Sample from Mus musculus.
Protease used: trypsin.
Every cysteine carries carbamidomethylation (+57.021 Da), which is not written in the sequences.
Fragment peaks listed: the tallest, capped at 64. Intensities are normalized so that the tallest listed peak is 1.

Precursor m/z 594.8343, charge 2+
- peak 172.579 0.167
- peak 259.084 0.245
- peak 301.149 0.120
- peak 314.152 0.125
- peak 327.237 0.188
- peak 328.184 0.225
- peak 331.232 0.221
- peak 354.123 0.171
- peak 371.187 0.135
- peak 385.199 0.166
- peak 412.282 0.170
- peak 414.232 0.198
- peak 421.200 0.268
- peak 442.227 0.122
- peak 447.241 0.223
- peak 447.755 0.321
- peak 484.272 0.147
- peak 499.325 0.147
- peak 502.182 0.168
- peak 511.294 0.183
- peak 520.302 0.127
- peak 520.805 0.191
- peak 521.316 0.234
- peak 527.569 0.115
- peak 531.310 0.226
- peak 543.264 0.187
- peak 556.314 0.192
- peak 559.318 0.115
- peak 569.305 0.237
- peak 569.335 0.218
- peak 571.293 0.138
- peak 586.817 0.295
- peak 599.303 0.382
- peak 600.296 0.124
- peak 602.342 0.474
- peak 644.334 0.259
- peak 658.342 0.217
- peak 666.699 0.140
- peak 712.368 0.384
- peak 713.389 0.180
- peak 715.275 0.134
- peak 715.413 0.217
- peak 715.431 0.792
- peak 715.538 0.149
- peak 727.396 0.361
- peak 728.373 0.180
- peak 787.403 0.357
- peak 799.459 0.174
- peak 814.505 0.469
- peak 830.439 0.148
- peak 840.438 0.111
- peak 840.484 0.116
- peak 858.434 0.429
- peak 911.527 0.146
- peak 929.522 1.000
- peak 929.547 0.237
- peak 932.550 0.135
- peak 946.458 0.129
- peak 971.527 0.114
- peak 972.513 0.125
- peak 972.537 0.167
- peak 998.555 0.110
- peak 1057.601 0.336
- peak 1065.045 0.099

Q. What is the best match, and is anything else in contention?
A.
  MKDVIAEAIAK - very strong

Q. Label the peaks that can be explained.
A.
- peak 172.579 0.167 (none)
- peak 259.084 0.245 (none)
- peak 301.149 0.120 (none)
- peak 314.152 0.125 (none)
- peak 327.237 0.188 (none)
- peak 328.184 0.225 (int(DVI))
- peak 331.232 0.221 (y3)
- peak 354.123 0.171 (none)
- peak 371.187 0.135 (none)
- peak 385.199 0.166 (b7-H2O²⁺)
- peak 412.282 0.170 (none)
- peak 414.232 0.198 (none)
- peak 421.200 0.268 (b8-NH3²⁺)
- peak 442.227 0.122 (none)
- peak 447.241 0.223 (none)
- peak 447.755 0.321 (none)
- peak 484.272 0.147 (none)
- peak 499.325 0.147 (none)
- peak 502.182 0.168 (none)
- peak 511.294 0.183 (none)
- peak 520.302 0.127 (y10-H2O²⁺)
- peak 520.805 0.191 (y10-NH3²⁺)
- peak 521.316 0.234 (none)
- peak 527.569 0.115 (none)
- peak 531.310 0.226 (y5)
- peak 543.264 0.187 (none)
- peak 556.314 0.192 (none)
- peak 559.318 0.115 (none)
- peak 569.305 0.237 (b5-H2O)
- peak 569.335 0.218 (none)
- peak 571.293 0.138 (none)
- peak 586.817 0.295 (none)
- peak 599.303 0.382 (none)
- peak 600.296 0.124 (none)
- peak 602.342 0.474 (y6)
- peak 644.334 0.259 (none)
- peak 658.342 0.217 (none)
- peak 666.699 0.140 (none)
- peak 712.368 0.384 (none)
- peak 713.389 0.180 (none)
- peak 715.275 0.134 (none)
- peak 715.413 0.217 (none)
- peak 715.431 0.792 (y7)
- peak 715.538 0.149 (none)
- peak 727.396 0.361 (none)
- peak 728.373 0.180 (none)
- peak 787.403 0.357 (b7)
- peak 799.459 0.174 (none)
- peak 814.505 0.469 (y8)
- peak 830.439 0.148 (a8)
- peak 840.438 0.111 (b8-H2O)
- peak 840.484 0.116 (none)
- peak 858.434 0.429 (b8)
- peak 911.527 0.146 (y9-H2O)
- peak 929.522 1.000 (y9)
- peak 929.547 0.237 (none)
- peak 932.550 0.135 (none)
- peak 946.458 0.129 (none)
- peak 971.527 0.114 (b9)
- peak 972.513 0.125 (none)
- peak 972.537 0.167 (none)
- peak 998.555 0.110 (none)
- peak 1057.601 0.336 (y10)
- peak 1065.045 0.099 (none)

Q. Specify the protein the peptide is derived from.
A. Adenylate kinase 7 (Ak7, Q9D2H2), residues 289 to 299.

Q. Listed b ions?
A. b7, b8 and b9.

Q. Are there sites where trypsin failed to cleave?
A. 1 in total, after K2.

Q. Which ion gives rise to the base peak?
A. The m/z 929.522 peak is y9, meaning the last 9 residues (DVIAEAIAK), charge 1+.